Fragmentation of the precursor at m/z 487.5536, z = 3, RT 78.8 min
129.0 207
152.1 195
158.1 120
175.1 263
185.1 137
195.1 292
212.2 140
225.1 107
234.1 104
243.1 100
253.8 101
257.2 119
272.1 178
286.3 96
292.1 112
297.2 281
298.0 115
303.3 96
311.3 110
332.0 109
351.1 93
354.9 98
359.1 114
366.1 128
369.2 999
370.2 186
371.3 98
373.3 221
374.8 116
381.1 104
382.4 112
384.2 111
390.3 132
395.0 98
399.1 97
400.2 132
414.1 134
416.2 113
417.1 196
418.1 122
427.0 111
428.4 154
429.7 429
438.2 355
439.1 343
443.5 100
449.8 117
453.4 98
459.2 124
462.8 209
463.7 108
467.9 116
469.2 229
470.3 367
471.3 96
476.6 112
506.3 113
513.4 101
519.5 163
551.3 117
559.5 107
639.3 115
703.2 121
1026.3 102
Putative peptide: NPNLS[+79.9663]FDSHPPR
Posterior probability: 90%
Other contenders: NPNLSFDS[+79.9663]HPPR, probability 10%
The site of the modification is ambiguous.
Mods: phosphorylation on S5; Elemental formula: C60H90N19O22P; Cleavages seen: 7 of 11; Species: Saccharomyces cerevisiae; Precursor neutral mass: 1459.639 Da; Stretches of unproven order: N1-S5
Peak identities for the first candidate:
129.0 207 unknown
152.1 195 unknown
158.1 120 unknown
175.1 263 y1
185.1 137 y3++
195.1 292 unknown
212.2 140 unknown
225.1 107 unknown
234.1 104 unknown
243.1 100 unknown
253.8 101 y4++
257.2 119 unknown
272.1 178 y2
286.3 96 unknown
292.1 112 unknown
297.2 281 y5++
298.0 115 unknown
303.3 96 unknown
311.3 110 unknown
332.0 109 unknown
351.1 93 unknown
354.9 98 y6++
359.1 114 unknown
366.1 128 unknown
369.2 999 y3
370.2 186 y3 isotope
371.3 98 unknown
373.3 221 unknown
374.8 116 unknown
381.1 104 unknown
382.4 112 unknown
384.2 111 unknown
390.3 132 unknown
395.0 98 unknown
399.1 97 unknown
400.2 132 unknown
414.1 134 unknown
416.2 113 unknown
417.1 196 unknown
418.1 122 unknown
427.0 111 unknown
428.4 154 y7++
429.7 429 unknown
438.2 355 unknown
439.1 343 unknown
443.5 100 unknown
449.8 117 unknown
453.4 98 unknown
459.2 124 unknown
462.8 209 y8-H3PO4++
463.7 108 unknown
467.9 116 unknown
469.2 229 unknown
470.3 367 unknown
471.3 96 unknown
476.6 112 unknown
506.3 113 y4
513.4 101 unknown
519.5 163 y9-H3PO4++
551.3 117 unknown
559.5 107 unknown
639.3 115 unknown
703.2 121 unknown
1026.3 102 unknown

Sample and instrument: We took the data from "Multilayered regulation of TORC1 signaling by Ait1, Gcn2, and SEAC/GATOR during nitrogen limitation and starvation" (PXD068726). The sample was taken from Saccharomyces cerevisiae. The protease used was trypsin. Spectra were acquired on Orbitrap Fusion Lumos. Low-resolution MS/MS; allow 0.5 m/z on fragment masses.